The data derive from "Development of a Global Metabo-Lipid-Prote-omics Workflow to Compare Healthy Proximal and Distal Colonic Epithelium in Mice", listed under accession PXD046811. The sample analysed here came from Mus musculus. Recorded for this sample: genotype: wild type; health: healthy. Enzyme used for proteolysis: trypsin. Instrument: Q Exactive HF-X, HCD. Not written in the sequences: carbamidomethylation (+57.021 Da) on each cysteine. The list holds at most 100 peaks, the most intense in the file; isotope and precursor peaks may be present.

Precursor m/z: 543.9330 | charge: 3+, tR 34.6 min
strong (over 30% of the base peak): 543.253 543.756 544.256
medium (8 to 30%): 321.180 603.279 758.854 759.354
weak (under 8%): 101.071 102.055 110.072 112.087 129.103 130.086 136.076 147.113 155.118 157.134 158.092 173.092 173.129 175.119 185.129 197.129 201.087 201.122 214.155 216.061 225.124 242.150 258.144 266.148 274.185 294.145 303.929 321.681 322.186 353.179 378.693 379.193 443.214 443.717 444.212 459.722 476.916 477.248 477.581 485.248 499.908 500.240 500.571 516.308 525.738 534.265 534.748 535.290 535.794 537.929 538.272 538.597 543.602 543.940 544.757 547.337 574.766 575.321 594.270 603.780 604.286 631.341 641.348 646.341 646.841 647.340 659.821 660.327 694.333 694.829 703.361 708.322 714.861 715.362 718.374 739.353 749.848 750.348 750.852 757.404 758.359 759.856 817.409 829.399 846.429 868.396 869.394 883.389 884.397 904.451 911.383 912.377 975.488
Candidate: LQ[Ammonia-loss]SIGTENTEENRR - 50%
Measured neutral mass: 1628.777 Da
Peak labels:
E immonium 102.055
R-NH3 immonium 112.087
y1-NH3 158.092
y1 175.119
a2 197.129
b2 225.124
int(SIG) 258.144
b3-H2O 294.145
y7^2+ 459.722
p-H2O^3+ 537.929
y9^2+ 574.766
y10-H2O^2+ 594.270
y10^2+ 603.279
y10^2+ isotope 603.780
y10^2+ 2nd isotope 604.286
y11^2+ 659.821
y11^2+ isotope 660.327
y13-H2O^2+ 749.848
y13-H2O^2+ isotope 750.348
y13-H2O^2+ 2nd isotope 750.852
y13^2+ 758.854
y13^2+ isotope 759.354
y13^2+ 2nd isotope 759.856